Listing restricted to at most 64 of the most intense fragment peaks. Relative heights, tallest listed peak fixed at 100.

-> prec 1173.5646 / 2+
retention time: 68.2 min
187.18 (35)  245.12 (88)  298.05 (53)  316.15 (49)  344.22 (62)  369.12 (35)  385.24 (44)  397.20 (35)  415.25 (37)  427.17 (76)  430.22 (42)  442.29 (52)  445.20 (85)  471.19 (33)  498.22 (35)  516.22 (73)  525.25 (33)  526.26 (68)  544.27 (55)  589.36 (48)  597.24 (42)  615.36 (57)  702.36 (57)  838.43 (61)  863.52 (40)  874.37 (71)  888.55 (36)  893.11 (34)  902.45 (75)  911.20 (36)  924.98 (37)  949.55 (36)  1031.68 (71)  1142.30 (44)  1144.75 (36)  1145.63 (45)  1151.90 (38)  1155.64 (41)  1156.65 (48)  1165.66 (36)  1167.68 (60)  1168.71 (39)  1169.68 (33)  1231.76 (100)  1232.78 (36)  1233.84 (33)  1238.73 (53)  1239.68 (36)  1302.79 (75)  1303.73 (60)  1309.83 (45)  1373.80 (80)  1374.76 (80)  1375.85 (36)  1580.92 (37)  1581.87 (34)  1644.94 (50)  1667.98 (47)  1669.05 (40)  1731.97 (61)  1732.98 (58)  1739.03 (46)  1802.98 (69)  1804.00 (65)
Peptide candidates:
* EADEVASGDVAASLESLLM[+15.9949]SHAK: firm, 99%
Modified residues: oxidation on M19
Elemental formula: C97H160N26O39S
Precursor error: +3.8 ppm
Intensity explained: 45%
Protein match: REH2 DRSM domain-containing protein (Tb03.26J7.370, Q580M1)
Position in protein: 474-496
Taxon: Trypanosoma brucei
Stretches of unproven order: E1-D3, G8-D9, E15-L18, S20-K23
Labelled peaks: 316.15 b3; 442.29 y4; 445.20 b4; 526.26 b5-H2O; 544.27 b5; 589.36 y5; 615.36 b6; 702.36 b7 or y6; 874.37 b9; 902.45 y8 or y18++; 1031.68 y9; 1144.75 y10; 1231.76 y11; 1232.78 y11 13C; 1302.79 y12; 1303.73 y12 13C; 1373.80 y13; 1374.76 y13 13C; 1644.94 y16; 1731.97 y17; 1732.98 y17 13C; 1802.98 y18; 1804.00 y18 13C

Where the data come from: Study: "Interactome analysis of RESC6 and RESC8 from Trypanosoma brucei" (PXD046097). The analysed material came from Trypanosoma brucei. Conditions of this sample: strain: procyclic form 29-13; material: mitochondrial extract; extract: streptavidin pulldown of biotinylated proteins; genotype: RESC8-TurboID, RESC14 RNAi. Proteins were cut into peptides with trypsin. The measurements used Orbitrap Fusion Lumos as the mass spectrometer and HCD for fragmentation. Fragment tolerance: 0.5 m/z.